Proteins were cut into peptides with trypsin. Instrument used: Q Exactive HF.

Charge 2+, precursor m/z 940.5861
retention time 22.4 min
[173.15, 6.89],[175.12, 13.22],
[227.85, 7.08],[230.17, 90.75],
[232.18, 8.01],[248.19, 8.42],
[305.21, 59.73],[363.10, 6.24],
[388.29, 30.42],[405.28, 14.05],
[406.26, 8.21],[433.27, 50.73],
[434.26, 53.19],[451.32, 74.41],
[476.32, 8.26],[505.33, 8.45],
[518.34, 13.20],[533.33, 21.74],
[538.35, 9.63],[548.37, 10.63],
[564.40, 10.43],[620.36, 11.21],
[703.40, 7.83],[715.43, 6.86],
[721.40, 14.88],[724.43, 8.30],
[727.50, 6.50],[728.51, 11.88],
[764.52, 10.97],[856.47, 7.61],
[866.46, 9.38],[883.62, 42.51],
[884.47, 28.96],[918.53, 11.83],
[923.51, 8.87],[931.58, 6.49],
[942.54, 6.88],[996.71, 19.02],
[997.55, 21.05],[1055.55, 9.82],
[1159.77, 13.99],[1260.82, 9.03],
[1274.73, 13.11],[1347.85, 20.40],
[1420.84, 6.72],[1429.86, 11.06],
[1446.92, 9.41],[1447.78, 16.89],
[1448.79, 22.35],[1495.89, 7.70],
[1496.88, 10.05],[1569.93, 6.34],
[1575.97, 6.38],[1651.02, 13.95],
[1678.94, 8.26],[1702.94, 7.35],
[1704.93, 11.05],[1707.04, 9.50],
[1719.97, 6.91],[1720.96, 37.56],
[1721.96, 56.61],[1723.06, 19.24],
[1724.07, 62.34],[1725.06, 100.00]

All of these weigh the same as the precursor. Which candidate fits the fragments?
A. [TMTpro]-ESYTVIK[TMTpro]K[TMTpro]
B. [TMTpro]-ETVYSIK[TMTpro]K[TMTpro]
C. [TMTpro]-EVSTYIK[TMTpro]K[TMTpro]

Best fit: C
Matched b and y ions per candidate: 9 for A, 9 for B and 15 for C.

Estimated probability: 99%
Peak identities:
- 451.32: y1
- 305.21: tag ion
- 434.26: b1
- 883.62: y2
- 884.47: b5
- 533.33: b2
- 997.55: b6
- 1347.85: y6
- 996.71: y3
- 721.40: b4
- 1159.77: y4
- 620.36: b3
- 1429.86: b7
- 1446.92: y7
- 866.46: b5-H2O
- 1260.82: y5
- 505.33: a2
- 406.26: a1
- 703.40: b4-H2O
- 856.47: a5
- 715.43: b7++
- 931.58: prec-H2O++